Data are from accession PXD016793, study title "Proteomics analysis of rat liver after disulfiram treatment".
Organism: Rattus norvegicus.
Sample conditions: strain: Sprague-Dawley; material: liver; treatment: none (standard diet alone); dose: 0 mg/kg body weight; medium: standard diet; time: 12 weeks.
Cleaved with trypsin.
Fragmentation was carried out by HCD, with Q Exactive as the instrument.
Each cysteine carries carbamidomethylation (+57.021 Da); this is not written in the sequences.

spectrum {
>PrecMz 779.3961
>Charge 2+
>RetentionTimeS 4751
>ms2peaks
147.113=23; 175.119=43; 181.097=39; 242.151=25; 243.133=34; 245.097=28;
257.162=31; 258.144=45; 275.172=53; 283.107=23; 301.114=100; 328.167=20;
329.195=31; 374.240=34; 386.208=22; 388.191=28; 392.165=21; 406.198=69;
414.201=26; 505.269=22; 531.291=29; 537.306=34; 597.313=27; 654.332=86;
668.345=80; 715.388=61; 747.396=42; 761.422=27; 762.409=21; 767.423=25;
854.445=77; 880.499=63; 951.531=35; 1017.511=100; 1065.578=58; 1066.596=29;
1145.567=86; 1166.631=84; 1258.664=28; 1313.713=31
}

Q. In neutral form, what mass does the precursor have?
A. Take the m/z, subtract 1.00728, multiply what remains by 2, and you get 1556.778 Da.

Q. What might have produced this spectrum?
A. M[Oxidation]PFTNAVIHEVQR
Match probability: 0.98

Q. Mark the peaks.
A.
175.12: y1
181.10: b2-CH4SO
245.10: b2
328.17: b3-CH4SO
392.17: b3
531.29: y4
668.35: y5
747.40: precursor-CH4SO 2+
880.50: y7
951.53: y8
1065.58: y9
1166.63: y10
1313.71: y11

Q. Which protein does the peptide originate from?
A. Cytochrome P450 2D26 (Cyp2d26, P10634), residues 356 to 368 (shared; other genes: 3).

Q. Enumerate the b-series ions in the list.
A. b2 and b3.

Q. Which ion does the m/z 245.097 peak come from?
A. m/z 245.097 is labelled b2, which refers to the first 2 residues (MP), charge 1+.